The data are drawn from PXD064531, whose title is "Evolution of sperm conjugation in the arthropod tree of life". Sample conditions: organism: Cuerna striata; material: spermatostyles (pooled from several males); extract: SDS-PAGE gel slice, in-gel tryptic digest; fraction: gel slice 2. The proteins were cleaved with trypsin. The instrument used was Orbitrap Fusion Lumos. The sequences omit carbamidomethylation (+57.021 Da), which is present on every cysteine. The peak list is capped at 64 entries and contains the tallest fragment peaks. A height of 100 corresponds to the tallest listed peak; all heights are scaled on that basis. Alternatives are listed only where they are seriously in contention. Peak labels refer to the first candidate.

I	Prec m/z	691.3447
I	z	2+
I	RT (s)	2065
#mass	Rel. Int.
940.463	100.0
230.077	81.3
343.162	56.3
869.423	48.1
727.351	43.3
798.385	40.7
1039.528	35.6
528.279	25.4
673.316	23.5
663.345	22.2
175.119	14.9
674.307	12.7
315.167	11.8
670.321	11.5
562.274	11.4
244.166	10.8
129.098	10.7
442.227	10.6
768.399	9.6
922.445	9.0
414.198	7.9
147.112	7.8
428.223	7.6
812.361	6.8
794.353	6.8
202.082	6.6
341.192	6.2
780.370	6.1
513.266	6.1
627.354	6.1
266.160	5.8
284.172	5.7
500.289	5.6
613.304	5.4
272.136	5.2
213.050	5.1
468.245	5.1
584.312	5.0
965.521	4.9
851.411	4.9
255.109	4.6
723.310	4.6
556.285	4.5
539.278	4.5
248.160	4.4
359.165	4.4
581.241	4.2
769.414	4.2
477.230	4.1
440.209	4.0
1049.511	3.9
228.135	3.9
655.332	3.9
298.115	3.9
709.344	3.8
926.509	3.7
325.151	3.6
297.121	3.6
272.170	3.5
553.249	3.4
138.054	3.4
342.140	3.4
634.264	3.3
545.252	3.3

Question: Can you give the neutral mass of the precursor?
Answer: 1380.675 Da, obtained as 2 × (m/z − 1.00728).

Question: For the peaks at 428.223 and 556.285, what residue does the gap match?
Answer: Gap of 128.062 observed, consistent with residue mass 128.059 for glutamine (Q).

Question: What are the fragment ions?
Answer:
940.463,y_11+
230.077,b_2+
343.162,b_3+
869.423,y_10+
727.351,y_8+
798.385,y_9+
1039.528,y_12+
315.167,a_3+
670.321,y_7+
442.227,b_4+
922.445,y_11-H2O+
147.112,y_1+
428.223,y_4+
202.082,a_2+
341.192,y_3+
780.370,y_9-H2O+
513.266,b_5+
266.160,y_2-H2O+
284.172,y_2+
613.304,y_6+
213.050,b_2-NH3+
584.312,b_6+
851.411,y_10-H2O+
556.285,y_5+
228.135,internal NL
655.332,b_7+
709.344,y_8-H2O+
325.151,b_3-H2O+

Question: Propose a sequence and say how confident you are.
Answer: DNLVAAAGGGQSGHK 0.99

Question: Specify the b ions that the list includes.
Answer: b2, b3, b4, b5, b6 and b7.

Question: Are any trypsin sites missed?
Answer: There are none.

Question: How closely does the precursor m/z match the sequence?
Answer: With a calculated m/z of 691.3446, the error comes to +0.2 ppm.

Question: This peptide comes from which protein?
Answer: EF-hand domain-containing protein (g.39558, A0A1B6GVS6, Cuerna arida), residues 205 to 219 (not unique: other genes encoding it, 1).